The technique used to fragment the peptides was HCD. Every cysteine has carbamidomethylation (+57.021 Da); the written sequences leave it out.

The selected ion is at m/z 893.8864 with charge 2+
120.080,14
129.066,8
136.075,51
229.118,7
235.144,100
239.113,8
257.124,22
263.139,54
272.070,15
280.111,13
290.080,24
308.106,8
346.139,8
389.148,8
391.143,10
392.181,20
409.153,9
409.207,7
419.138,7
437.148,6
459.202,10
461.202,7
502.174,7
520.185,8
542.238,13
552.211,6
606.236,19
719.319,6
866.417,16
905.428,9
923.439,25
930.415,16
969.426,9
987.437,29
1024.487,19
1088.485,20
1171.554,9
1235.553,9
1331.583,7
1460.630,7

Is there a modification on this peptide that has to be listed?
Yes, the peptide carries oxidation on M11.

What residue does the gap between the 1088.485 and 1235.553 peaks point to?
The gap is 147.068, which matches phenylalanine (F), residue mass 147.068.

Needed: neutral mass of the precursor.
Result 1785.758 Da; calc: (m/z − 1.00728) × 2.

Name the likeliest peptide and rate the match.
* YVECFTGPNIM[+15.9949]AMHT [95%]

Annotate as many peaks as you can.
y2+ = 257.124, y4+ = 459.202, y5+ = 606.236, y6+ = 719.319, y8+ = 930.415, y9+ = 987.437, y10+ = 1088.485, y11+ = 1235.553, b2+ = 263.139, b3+ = 392.181, b4+ = 552.211, y2-H2O+ = 239.113, y5-CH4SO+ = 542.238, y8-CH4SO+ = 866.417, y9-CH4SO+ = 923.439, y9-H2O+ = 969.426, y10-CH4SO+ = 1024.487, y11-CH4SO+ = 1171.554, y12-CH4SO+ = 1331.583, y13-CH4SO+ = 1460.630, a2+ = 235.144, internal VE = 229.118, internal EC-H2O = 272.070, internal CF-CO = 280.111, internal EC = 290.080, internal CF = 308.106, internal VEC = 389.148, internal CFT-H2O = 391.143, internal CFT = 409.153, internal ECF-H2O = 419.138, internal ECF = 437.148, F immonium = 120.080, Y immonium = 136.075